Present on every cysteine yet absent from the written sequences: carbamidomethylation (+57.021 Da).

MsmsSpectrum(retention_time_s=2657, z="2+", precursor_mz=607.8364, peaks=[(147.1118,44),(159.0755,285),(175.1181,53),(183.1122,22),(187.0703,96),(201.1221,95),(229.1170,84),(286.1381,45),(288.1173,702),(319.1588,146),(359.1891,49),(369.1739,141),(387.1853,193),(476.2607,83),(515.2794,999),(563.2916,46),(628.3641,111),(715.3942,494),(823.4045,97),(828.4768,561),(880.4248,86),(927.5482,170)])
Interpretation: TGEVLSIPVGDK
Confidence: 99%
Could also be: -
PTMs: none
Chemical formula: C53H91N13O19
Calculated monoisotopic mass: 1213.6554 Da
Error: +2.3 ppm
Share of listed intensity explained: 92%
Bonds covered: 8 of 11
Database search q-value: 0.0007
Neutral mass: 1213.658 Da
Residues whose order the peaks leave open: T1-G2, P8-V9, G10-D11
Matched peaks:
147.11  y1
159.08  b2
183.11  LS-H2O internal
187.07  GE internal
201.12  LS internal
229.12  EV internal
286.14  GEV internal
288.12  b3
319.16  y3
359.19  a4
369.17  b4-H2O
387.19  b4
515.28  y5
628.36  y6
715.39  y7
828.48  y8
927.55  y9

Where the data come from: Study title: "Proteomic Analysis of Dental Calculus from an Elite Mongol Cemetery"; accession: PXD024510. The sample: organism: Homo sapiens; material: dental calculus (archaeological); extract: SP3 protein extraction, trypsin digest. The peptides result from digestion with trypsin. The experiment used Q Exactive as its mass spectrometer.